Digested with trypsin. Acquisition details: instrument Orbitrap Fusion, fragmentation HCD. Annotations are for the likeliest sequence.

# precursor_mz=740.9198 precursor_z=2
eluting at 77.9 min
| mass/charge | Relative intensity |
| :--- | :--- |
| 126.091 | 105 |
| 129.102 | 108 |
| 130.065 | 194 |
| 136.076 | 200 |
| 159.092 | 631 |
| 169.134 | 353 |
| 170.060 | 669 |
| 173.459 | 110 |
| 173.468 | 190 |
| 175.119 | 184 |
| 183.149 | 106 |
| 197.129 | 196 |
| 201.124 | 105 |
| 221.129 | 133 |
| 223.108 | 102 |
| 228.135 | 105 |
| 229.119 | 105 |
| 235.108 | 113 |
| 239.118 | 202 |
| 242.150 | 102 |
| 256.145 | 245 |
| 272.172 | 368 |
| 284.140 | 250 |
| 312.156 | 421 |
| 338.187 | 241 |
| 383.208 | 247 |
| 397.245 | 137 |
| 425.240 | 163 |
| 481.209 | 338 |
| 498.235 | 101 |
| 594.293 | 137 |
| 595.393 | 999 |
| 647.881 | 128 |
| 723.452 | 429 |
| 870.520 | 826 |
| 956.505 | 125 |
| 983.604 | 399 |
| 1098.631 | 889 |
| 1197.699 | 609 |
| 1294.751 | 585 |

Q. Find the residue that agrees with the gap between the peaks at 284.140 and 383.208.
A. Between the peaks lies a gap of 99.068, matching valine (V), for which the residue mass is 99.068.

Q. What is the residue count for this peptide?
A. Residues: 12.

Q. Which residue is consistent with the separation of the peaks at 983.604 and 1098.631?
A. Peak-to-peak difference 115.027; matches aspartate (D), residue mass 115.027.

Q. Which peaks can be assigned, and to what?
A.
  175.119 y1 +R
  272.172 y2 +P
  595.393 y5 +PLL
  723.452 y6 +Q
  870.520 y7 +F
  983.604 y8 +L
  1098.631 y9 +D
  1197.699 y10 +V
  1294.751 y11 +P
  647.881 y11++
  284.140 b2 +WP
  383.208 b3 +V
  498.235 b4 +D
  256.145 a2
  169.134 int(PV-CO)
  197.129 int(PV)
  201.124 int(DL-CO)
  229.119 int(DL)
  312.156 int(PVD)
  425.240 int(PVDL)
  159.092 W immonium

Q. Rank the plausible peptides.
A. WPVDLFQPLLPR, probability 0.99

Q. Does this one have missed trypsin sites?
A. Count: 0.

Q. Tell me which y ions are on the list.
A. y1, y2, y5, y6, y7, y8, y9, y10 and y11.

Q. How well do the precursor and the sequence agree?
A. Theory gives m/z 740.9192; the error is then +0.8 ppm.